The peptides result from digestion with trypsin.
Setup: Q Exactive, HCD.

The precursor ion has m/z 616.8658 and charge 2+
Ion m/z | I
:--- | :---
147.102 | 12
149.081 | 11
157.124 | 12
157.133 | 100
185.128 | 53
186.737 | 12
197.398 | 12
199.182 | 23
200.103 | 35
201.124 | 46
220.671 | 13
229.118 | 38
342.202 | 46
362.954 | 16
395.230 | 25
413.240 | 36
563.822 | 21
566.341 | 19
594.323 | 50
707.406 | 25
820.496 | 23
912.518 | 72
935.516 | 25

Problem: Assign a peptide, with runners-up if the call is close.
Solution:
1. ALIDLIAQFTK (confidence 99%)

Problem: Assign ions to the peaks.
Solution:
mz,ion
157.133,a2
185.128,b2
594.323,y5
342.202,int(LID)
201.124,int(ID-CO)
229.118,int(ID)
413.240,b4
200.103,int(AQ)
395.230,y3
707.406,y6
935.516,y8
820.496,y7

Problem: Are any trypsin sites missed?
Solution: Missed sites: 0.